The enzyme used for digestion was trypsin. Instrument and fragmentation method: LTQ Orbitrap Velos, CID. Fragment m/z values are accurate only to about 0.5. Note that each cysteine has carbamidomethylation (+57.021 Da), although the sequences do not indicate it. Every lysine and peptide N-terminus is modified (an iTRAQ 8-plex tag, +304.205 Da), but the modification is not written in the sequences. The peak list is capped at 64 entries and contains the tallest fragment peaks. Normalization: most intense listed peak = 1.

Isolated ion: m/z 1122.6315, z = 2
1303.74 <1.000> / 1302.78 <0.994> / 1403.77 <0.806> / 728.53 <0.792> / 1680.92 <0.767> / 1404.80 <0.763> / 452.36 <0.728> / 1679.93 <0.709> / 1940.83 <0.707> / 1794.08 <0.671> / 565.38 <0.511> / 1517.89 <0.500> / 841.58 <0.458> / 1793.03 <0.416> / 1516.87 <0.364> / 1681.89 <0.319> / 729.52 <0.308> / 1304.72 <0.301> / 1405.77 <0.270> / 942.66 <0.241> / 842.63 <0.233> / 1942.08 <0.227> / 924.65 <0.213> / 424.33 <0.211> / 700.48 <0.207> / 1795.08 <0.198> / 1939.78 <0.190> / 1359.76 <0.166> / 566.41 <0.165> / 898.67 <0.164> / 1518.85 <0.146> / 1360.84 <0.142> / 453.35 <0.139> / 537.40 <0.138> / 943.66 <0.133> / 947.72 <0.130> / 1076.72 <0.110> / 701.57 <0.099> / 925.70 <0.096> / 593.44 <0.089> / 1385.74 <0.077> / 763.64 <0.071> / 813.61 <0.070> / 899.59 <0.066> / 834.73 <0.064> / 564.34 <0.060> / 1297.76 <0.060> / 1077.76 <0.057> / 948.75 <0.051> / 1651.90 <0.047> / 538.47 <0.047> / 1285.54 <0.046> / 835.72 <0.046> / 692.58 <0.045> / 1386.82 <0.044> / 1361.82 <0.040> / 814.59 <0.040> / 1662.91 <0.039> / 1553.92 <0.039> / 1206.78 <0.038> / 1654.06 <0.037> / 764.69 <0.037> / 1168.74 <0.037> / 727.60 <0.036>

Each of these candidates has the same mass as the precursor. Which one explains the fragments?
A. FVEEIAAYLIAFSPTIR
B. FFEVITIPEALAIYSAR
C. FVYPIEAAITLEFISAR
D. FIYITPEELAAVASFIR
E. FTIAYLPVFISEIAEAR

The answer is D. b and y ions matched in the spectrum: 2 for A, 5 for B, 6 for C, 20 for D and 2 for E.

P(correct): 0.99
Fragment ions:
y5: 593.44
y6: 692.58
y7: 763.64
y8: 834.73
y9: 947.72
y10: 1076.72
y12: 1302.78
y13: 1403.77
y14: 1516.87
y15: 1679.93
y16: 1793.03
b1: 452.36
b2: 565.38
b3: 728.53
b4: 841.58
b5: 942.66
b7: 1168.74
b8: 1297.76
b12: 1651.90
y13-H2O: 1385.74
y15-NH3: 1662.91
b5-H2O: 924.65
a1: 424.33
a2: 537.40
a3: 700.48
a4: 813.61
b1+i: 453.35
b2+i: 566.41
b3+i: 729.52
y7+i: 764.69
b4+i: 842.63
b5-H2O+i: 925.70
b5+i: 943.66
y9+i: 948.75
y10+i: 1077.76
y12+i: 1303.74
y13+i: 1404.80
y15+i: 1680.92